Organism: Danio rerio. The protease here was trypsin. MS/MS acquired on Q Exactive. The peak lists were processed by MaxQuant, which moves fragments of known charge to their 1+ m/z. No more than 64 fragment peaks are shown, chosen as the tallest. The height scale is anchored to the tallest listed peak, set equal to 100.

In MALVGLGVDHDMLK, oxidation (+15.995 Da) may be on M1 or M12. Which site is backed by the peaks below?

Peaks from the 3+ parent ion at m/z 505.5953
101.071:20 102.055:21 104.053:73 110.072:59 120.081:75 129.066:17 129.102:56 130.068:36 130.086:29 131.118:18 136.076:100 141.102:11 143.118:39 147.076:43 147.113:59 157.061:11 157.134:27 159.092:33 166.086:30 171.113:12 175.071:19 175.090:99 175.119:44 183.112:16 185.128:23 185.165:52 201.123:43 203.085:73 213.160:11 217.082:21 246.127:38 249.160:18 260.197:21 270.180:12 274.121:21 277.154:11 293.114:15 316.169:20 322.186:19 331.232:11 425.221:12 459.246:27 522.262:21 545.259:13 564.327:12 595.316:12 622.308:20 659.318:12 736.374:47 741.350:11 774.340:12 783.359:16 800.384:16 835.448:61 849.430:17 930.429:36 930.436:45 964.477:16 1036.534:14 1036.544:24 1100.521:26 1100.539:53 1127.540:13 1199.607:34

Agreement with b2 at 203.085, y8 at 930.436 and y10 at 1100.539 is found for M12 but not for M1. MALVGLGVDHDM[+15.9949]LK, with M12 as the site.

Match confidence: secure
Ions assigned:
104.053 → M immonium
110.072 → H immonium
129.102 → y1-H2O
130.086 → y1-NH3
147.113 → y1
175.090 → a2
203.085 → b2
260.197 → y2
270.180 → int LVG
316.169 → b3
522.262 → y4
595.316 → y5-CH4SO
659.318 → y5
774.340 → y6
930.436 → y8
1036.544 → y10-CH4SO
1100.539 → y10
1199.607 → y11